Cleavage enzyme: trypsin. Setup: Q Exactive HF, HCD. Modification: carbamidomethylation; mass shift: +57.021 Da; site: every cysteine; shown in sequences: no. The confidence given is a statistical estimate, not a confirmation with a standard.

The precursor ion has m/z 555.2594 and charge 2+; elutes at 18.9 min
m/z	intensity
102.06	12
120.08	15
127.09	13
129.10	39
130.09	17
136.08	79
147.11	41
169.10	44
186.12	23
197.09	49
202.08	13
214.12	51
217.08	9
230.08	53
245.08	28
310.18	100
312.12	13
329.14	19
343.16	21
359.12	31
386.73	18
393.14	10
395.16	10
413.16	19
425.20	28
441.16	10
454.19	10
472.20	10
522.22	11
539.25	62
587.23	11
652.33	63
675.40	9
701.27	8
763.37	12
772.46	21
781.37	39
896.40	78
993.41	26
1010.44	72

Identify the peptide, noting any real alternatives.
VNDEINDYK (0.99)

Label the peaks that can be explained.
mz,ion
310.18,y2
136.08,Y immonium
896.40,y7
1010.44,y8
652.33,y5
539.25,y4
230.08,int ND
214.12,b2
197.09,b2-17
147.11,y1
129.10,y1-18
781.37,y6
359.12,int NDE
245.08,int DE
425.20,y3
993.41,y8-17
186.12,a2
343.16,int IND
329.14,b3
130.09,y1-17
312.12,b3-17
202.08,int ND-28
763.37,y6-18
102.06,E immonium
522.22,y4-17
472.20,int NDEI
441.16,b4-17
393.14,int NDY
217.08,int DE-28